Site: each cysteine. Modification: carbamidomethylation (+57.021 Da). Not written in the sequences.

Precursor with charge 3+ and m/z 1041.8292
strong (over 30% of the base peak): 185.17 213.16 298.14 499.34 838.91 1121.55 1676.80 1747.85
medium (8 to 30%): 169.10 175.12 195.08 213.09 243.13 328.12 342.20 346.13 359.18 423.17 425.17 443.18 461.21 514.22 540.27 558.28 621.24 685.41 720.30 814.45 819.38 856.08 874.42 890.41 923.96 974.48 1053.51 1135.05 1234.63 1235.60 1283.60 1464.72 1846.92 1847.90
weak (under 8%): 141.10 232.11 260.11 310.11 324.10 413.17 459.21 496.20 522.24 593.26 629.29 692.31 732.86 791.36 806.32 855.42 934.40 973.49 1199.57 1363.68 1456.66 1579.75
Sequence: VIETDPAEYCVVAPDTEIFCEGEPVKR (prob. 0.99)
Modified residues: only the fixed ones | Theoretical neutral mass: 3122.4577 Da | Error: +2.6 ppm | Cleavages seen: 20 of 26 | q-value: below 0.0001 | Neutral mass: 3122.466 Da | Order not fixed by the main ion series: V1-I2, T4-D5, P6-A7, G22-E23, P24-K26
Fragment assignments: 141.10 [internal-PA-CO]; 169.10 [internal-PA]; 175.12 [y1]; 185.17 [a2]; 213.09 [internal-DP]; 213.16 [b2]; 232.11 [internal-CV-CO]; 243.13 [internal-IE]; 260.11 [internal-CV]; 298.14 [internal-PAE]; 324.10 [internal-YC]; 328.12 [internal-ETD-H2O]; 342.20 [b3]; 346.13 [internal-ETD]; 359.18 [internal-CVV]; 413.17 [internal-DPAE]; 423.17 [internal-YCV]; 443.18 [internal-ETDP]; 459.21 [internal-IETD]; 461.21 [internal-PAEY]; 499.34 [y4]; 522.24 [internal-YCVV]; 540.27 [b5-H2O]; 558.28 [b5]; 621.24 [internal-PAEYC]; 685.41 [y6]; 720.30 [internal-PAEYCV]; 732.86 [y12²⁺]; 814.45 [y7]; 838.91 [y14²⁺]; 855.42 [b8]; 874.42 [y15²⁺]; 923.96 [y16²⁺]; 973.49 [y17²⁺]; 974.48 [y8]; 1053.51 [y18²⁺]; 1121.55 [y9]; 1135.05 [y19²⁺]; 1199.57 [y20²⁺]; 1234.63 [y10]; 1283.60 [y22²⁺]; 1363.68 [y11]; 1464.72 [y12]; 1579.75 [y13]; 1676.80 [y14]; 1747.85 [y15]; 1846.92 [y16]

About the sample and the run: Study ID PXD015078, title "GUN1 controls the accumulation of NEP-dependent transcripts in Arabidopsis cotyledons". The sample is from Arabidopsis thaliana. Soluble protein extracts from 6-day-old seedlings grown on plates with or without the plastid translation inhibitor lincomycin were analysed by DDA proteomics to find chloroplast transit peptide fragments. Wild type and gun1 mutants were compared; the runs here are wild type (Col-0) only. Experimental condition: strain: Col-0; genotype: wild type; material: seedlings (cotyledons); treatment: none (no lincomycin); time: 6 days after sowing; extract: soluble protein fraction. Digestion enzyme: trypsin. Acquired on Q Exactive.